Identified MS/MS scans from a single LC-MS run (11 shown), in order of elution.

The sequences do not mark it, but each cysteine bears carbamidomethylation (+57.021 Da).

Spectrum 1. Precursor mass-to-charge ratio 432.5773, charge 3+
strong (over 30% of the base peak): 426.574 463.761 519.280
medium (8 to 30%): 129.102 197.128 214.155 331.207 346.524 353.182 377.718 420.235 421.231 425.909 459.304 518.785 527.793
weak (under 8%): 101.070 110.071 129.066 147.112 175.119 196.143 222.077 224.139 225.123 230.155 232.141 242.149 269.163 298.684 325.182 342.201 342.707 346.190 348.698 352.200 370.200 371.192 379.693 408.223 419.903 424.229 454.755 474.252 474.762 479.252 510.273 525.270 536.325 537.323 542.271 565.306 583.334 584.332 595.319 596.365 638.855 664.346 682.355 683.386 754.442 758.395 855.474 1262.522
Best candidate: QLQATASHKVGR [99%]
Chemical formula: C54H94N20O17
Residues the ladder does not order: none
Assignments:
101.070	a1
110.071	immonium H
175.119	y1
214.155	a2
224.139	b2-H2O
225.123	b2-NH3
230.155	y4²⁺
232.141	y2
242.149	b2
298.684	y5²⁺
331.207	y3
342.201	y6²⁺
352.200	b3-H2O
353.182	b3-NH3
377.718	y7²⁺
424.229	internal-ASHK
426.574	parent-H2O³⁺
454.755	y9-H2O²⁺
459.304	y4
463.761	y9²⁺
474.252	b9-H2O²⁺
518.785	y10-H2O²⁺
519.280	y10-NH3²⁺
525.270	b5-NH3
527.793	y10²⁺
584.332	y11²⁺
595.319	b6-H2O
596.365	y5
682.355	b7-H2O
683.386	y6
855.474	y8

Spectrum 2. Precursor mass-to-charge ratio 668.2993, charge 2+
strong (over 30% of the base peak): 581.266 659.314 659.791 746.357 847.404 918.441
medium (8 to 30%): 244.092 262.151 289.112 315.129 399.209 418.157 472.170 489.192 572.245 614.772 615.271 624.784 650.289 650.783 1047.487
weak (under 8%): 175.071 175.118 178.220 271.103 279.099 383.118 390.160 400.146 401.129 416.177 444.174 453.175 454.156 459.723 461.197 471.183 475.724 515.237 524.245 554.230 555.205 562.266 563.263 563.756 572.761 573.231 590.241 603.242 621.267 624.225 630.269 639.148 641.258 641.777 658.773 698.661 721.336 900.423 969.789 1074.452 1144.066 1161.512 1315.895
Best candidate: SSNEATSPYHSR [99%]
Chemical formula: C54H82N18O22
Residues the ladder does not order: S7-P8
Assignments:
175.071	b2
175.118	y1
244.092	internal-NE
262.151	y2
271.103	b3-H2O
289.112	b3
315.129	internal-NEA
390.160	a4
399.209	y3
400.146	b4-H2O
401.129	b4-NH3
416.177	internal-NEAT
418.157	b4
459.723	y8²⁺
461.197	a5
471.183	b5-H2O
472.170	b5-NH3
489.192	b5
515.237	y9-H2O²⁺
524.245	y9²⁺
562.266	y4
572.245	b11-H2O²⁺
572.761	y10-NH3²⁺
581.266	y10²⁺
590.241	b6
624.784	y11²⁺
659.791	parent-NH3²⁺
746.357	y6
847.404	y7
900.423	y8-H2O
918.441	y8
1047.487	y9
1074.452	b10
1161.512	y10

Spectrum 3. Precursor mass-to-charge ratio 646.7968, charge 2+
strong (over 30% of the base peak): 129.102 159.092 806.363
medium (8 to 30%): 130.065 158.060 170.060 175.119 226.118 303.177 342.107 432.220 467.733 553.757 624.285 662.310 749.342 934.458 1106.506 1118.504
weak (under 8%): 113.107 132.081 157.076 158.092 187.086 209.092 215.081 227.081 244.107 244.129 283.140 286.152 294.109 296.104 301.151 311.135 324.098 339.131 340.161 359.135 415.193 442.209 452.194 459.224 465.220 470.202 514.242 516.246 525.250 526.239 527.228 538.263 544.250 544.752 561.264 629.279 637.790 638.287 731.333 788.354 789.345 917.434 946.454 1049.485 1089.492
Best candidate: WGDKGSTEEGAR [99%]
Chemical formula: C53H81N17O21
Residues the ladder does not order: G10-A11
Assignments:
158.092	y1-NH3
159.092	immonium W
175.119	y1
244.107	b2
244.129	internal-DK
286.152	y3-NH3
301.151	internal-GDK
303.177	y3
359.135	b3
415.193	y4-NH3
432.220	y4
459.224	y9-NH3²⁺
467.733	y9²⁺
470.202	b4-NH3
516.246	y10-H2O²⁺
525.250	y10²⁺
526.239	b5-H2O
527.228	b5-NH3
544.250	b5
544.752	y11-H2O²⁺
553.757	y11²⁺
561.264	y5
637.790	parent-H2O²⁺
638.287	parent-NH3²⁺
662.310	y6
731.333	y7-H2O
749.342	y7
788.354	y8-H2O
806.363	y8
917.434	y9-NH3
934.458	y9
1049.485	y10
1106.506	y11

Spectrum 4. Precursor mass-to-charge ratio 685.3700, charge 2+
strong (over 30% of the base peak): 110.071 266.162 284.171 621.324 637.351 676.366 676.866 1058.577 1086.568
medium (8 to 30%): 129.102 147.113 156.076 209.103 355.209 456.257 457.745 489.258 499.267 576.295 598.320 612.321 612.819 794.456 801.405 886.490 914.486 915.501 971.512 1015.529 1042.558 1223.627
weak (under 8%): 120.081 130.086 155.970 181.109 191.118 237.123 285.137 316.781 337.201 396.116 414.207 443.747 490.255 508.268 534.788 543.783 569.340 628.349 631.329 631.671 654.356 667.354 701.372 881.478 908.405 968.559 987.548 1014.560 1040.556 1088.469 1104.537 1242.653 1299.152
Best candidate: AFNRSPQLTAHK [99%]
Chemical formula: C60H96N20O17
Residues the ladder does not order: A1-R4, P6-Q7
Assignments:
110.071	immonium H
120.081	immonium F
129.102	y1-H2O
130.086	y1-NH3
147.113	y1
181.109	internal-AH-CO
191.118	a2
209.103	internal-AH
266.162	y2-H2O
284.171	y2
337.201	y3-H2O
355.209	y3
456.257	y4
457.745	b8²⁺
489.258	b4
499.267	b9-H2O²⁺
508.268	b9²⁺
534.788	b10-H2O²⁺
543.783	b10²⁺
569.340	y5
576.295	b5
612.321	b11²⁺
612.819	b11²⁺ iso1
676.366	parent-H2O²⁺
676.866	parent-NH3²⁺
794.456	y7
801.405	b7
881.478	y8
886.490	a8
914.486	b8
1015.529	b9
1058.577	a10
1086.568	b10
1223.627	b11

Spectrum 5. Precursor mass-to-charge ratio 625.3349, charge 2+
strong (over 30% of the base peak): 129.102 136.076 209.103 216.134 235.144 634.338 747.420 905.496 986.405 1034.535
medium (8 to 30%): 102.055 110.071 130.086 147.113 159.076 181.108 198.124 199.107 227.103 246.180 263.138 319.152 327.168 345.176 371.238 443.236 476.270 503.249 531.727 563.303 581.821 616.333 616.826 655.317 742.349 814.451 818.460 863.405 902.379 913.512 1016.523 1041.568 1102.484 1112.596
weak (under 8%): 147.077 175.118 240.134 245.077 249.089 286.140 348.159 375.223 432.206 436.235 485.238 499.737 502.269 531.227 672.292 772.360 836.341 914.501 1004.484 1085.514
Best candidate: SKESAIASTEVK [99%]
Chemical formula: C52H92N14O21
Residues the ladder does not order: none
Assignments:
102.055	immonium E
129.102	y1-H2O
130.086	y1-NH3
147.113	y1
159.076	internal-SA
198.124	b2-H2O
199.107	b2-NH3
216.134	b2
246.180	y2
327.168	b3-H2O
345.176	b3
375.223	y3
432.206	b4
476.270	y4
485.238	b5-H2O
503.249	b5
563.303	y5
581.821	y11²⁺
616.333	b6
616.826	parent-NH3²⁺
634.338	y6
747.420	y7
818.460	y8
905.496	y9
1004.484	b10
1016.523	y10-H2O
1034.535	y10

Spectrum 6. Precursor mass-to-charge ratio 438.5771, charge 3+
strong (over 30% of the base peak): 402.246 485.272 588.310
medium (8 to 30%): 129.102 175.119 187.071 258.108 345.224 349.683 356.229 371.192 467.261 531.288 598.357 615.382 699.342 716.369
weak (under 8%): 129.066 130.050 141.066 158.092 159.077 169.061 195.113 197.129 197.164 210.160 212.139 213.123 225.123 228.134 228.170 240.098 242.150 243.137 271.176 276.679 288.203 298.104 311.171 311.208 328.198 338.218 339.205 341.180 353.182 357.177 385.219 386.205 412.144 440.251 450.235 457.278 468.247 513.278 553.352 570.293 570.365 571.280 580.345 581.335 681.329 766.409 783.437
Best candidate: KVQELQGEGGIR [99%]
Chemical formula: C55H96N18O19
Residues the ladder does not order: K1-V2
Assignments:
158.092	y1-NH3
159.077	internal-GE-CO
169.061	internal-GE-H2O
175.119	y1
187.071	internal-GE
210.160	b2-H2O
228.134	internal-VQ
228.170	b2
240.098	internal-QE-H2O
242.150	internal-LQ
243.137	b4²⁺
258.108	internal-QE
271.176	y2-NH3
288.203	y2
328.198	y3-NH3
338.218	b3-H2O
339.205	b3-NH3
345.224	y3
349.683	y7-H2O²⁺
353.182	internal-QEL-H2O
356.229	b3
357.177	internal-VQE
371.192	internal-QEL
385.219	y4-NH3
402.246	y4
457.278	a4
467.261	b4-H2O
468.247	b4-NH3
485.272	b4
513.278	y5-H2O
531.288	y5
570.365	a5
571.280	y6-NH3
580.345	b5-H2O
588.310	y6
598.357	b5
699.342	y7-NH3
716.369	y7
766.409	b7-NH3
783.437	b7

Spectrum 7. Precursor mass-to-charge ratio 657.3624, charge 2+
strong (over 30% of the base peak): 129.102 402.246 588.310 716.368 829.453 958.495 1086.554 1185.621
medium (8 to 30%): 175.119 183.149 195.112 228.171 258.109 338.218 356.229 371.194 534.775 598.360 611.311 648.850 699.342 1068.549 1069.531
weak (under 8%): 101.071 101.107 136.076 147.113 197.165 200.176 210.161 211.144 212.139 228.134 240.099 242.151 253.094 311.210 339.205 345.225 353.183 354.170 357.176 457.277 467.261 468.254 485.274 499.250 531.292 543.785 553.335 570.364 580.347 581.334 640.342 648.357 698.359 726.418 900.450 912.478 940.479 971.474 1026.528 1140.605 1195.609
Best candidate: KVQELQGEGGIR [99%]
Chemical formula: C55H96N18O19
Residues the ladder does not order: none
Assignments:
101.071	immonium Q
101.107	a1
175.119	y1
200.176	a2
210.161	b2-H2O
211.144	b2-NH3
228.134	internal-VQ
228.171	b2
240.099	internal-QE-H2O
242.151	internal-LQ
258.109	internal-QE
338.218	b3-H2O
339.205	b3-NH3
345.225	y3
353.183	internal-QEL-H2O
356.229	b3
357.176	internal-VQE
371.194	internal-QEL
402.246	y4
457.277	a4
467.261	b4-H2O
485.274	b4
499.250	internal-QELQ
531.292	y5
534.775	y10-H2O²⁺
543.785	y10²⁺
570.364	a5
580.347	b5-H2O
581.334	b5-NH3
588.310	y6
598.360	b5
648.357	parent-H2O²⁺
648.850	parent-NH3²⁺
698.359	y7-H2O
699.342	y7-NH3
716.368	y7
726.418	b6
829.453	y8
912.478	b8
940.479	y9-H2O
958.495	y9
1026.528	b10
1068.549	y10-H2O
1069.531	y10-NH3
1086.554	y10
1185.621	y11

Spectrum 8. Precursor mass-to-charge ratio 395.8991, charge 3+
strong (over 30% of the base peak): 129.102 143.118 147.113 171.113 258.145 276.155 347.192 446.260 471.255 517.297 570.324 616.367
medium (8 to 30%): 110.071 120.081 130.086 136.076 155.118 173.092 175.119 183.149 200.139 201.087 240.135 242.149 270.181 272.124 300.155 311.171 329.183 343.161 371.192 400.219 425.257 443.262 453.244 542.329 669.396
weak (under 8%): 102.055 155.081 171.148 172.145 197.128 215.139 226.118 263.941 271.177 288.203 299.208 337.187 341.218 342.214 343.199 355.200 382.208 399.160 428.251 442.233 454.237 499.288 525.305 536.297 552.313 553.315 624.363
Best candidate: KAEAAVVAVAEK [99%]
Chemical formula: C52H92N14O17
Residues the ladder does not order: K1-A2
Assignments:
102.055	immonium E
129.102	y1-H2O
130.086	y1-NH3
143.118	internal-AV-CO
147.113	y1
171.113	internal-AV
172.145	a2
173.092	internal-AE-CO
200.139	b2
201.087	internal-AE
242.149	internal-AAV
258.145	y2-H2O
270.181	internal-AVV
272.124	internal-AEA
276.155	y2
300.155	internal-VAE
311.171	b3-H2O
329.183	b3
341.218	internal-AAVV
343.161	internal-AEAA
347.192	y3
371.192	internal-EAAV
382.208	b4-H2O
400.219	b4
428.251	y4-H2O
443.262	a5
446.260	y4
453.244	b5-H2O
471.255	b5
499.288	y5-H2O
517.297	y5
542.329	a6
552.313	b6-H2O
570.324	b6
616.367	y6
669.396	b7

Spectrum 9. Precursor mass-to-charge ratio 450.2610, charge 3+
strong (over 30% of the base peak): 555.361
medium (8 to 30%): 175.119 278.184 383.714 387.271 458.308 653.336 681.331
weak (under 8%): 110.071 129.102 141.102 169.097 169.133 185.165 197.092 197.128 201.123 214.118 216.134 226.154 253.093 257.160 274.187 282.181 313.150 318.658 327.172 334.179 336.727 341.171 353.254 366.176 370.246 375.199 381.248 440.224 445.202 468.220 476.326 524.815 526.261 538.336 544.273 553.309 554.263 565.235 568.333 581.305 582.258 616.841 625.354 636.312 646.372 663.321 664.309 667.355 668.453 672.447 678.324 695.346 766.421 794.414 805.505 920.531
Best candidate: VNSKDHIPALVR [99%]
Chemical formula: C59H101N19O17
Residues the ladder does not order: none
Assignments:
110.071	immonium H
141.102	internal-PA-CO
169.097	internal-PA
175.119	y1
197.092	b2-NH3
214.118	b2
216.134	internal-SK
253.093	internal-DH
257.160	y2-NH3
274.187	y2
278.184	y5²⁺
282.181	internal-IPA
341.171	b6²⁺
366.176	internal-DHI
370.246	y3-NH3
381.248	internal-PALV
387.271	y3
445.202	internal-NSKD
458.308	y4
468.220	internal-SKDH
524.815	y9²⁺
526.261	b5-H2O
538.336	y5-NH3
544.273	b5
555.361	y5
568.333	y10²⁺
616.841	y11-NH3²⁺
625.354	y11²⁺
653.336	a6
663.321	b6-H2O
664.309	b6-NH3
681.331	b6
766.421	a7
794.414	b7
805.505	y7
920.531	y8

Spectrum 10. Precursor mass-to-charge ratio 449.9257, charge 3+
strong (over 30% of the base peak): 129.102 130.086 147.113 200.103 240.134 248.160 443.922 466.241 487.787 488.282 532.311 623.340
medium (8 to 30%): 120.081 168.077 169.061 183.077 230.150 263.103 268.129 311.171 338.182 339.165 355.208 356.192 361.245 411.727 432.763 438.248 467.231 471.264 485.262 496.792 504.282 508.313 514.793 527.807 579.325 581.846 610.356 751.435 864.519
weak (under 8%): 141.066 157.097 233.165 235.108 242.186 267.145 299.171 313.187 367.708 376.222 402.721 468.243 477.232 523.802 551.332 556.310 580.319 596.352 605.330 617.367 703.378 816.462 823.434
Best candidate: QGVAQLKDFITK [99%]
Chemical formula: C61H102N16O18
Residues the ladder does not order: none
Assignments:
120.081	immonium F
129.102	y1-H2O
130.086	y1-NH3
147.113	y1
157.097	internal-GV
168.077	b2-H2O
169.061	b2-NH3
200.103	internal-AQ
230.150	y2-H2O
235.108	internal-DF-CO
242.186	internal-LK
248.160	y2
263.103	internal-DF
267.145	b3-H2O
268.129	b3-NH3
299.171	internal-VAQ
313.187	internal-AQL
338.182	b4-H2O
339.165	b4-NH3
355.208	y9³⁺
356.192	b4
361.245	y3
367.708	y6-NH3²⁺
376.222	y6²⁺
411.727	b8-H2O²⁺
432.763	y7²⁺
443.922	parent-H2O³⁺
466.241	b5-H2O
477.232	internal-DFIT
485.262	b9-H2O²⁺
487.787	y8-H2O²⁺
488.282	y8-NH3²⁺
496.792	y8²⁺
504.282	internal-LKDF
508.313	y4
523.802	y9-NH3²⁺
532.311	y9²⁺
579.325	b6-H2O
581.846	y10²⁺
605.330	y5-H2O
610.356	y11²⁺
623.340	y5
751.435	y6
823.434	b8-NH3
864.519	y7

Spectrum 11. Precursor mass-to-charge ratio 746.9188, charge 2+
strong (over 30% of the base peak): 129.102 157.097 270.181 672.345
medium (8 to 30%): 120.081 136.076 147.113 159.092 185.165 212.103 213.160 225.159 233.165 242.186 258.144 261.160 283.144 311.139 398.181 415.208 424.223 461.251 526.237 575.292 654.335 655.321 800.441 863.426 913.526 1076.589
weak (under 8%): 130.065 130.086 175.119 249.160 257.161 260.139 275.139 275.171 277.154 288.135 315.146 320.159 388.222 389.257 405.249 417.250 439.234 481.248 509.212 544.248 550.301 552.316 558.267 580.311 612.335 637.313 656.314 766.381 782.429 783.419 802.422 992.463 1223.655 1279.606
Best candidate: GVLFYLKPNWQK [99%]
Chemical formula: C74H109N17O16
Residues the ladder does not order: G1-V2
Assignments:
120.081	immonium F
129.102	a2
130.086	y1-NH3
136.076	immonium Y
147.113	y1
157.097	b2
159.092	immonium W
185.165	internal-VL-CO
212.103	internal-PN
213.160	internal-VL
233.165	internal-LF-CO
242.186	a3
249.160	internal-YL-CO
257.161	y2-H2O
258.144	y2-NH3
261.160	internal-LF
270.181	b3
275.171	y2
277.154	internal-YL
283.144	internal-FY-CO
311.139	internal-FY
315.146	internal-WQ
389.257	a4
398.181	internal-PNW
405.249	internal-YLK
417.250	b4
424.223	internal-LFY
461.251	y3
526.237	internal-PNWQ
552.316	a5
558.267	y4-NH3
575.292	y4
580.311	b5
612.335	y9²⁺
655.321	y5-NH3
672.345	y5
783.419	y6-NH3
800.441	y6
913.526	y7
1076.589	y8
1223.655	y9

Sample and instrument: Conditions of this sample: run type: standard. Fragmentation method: HCD. Source: synthetic peptides.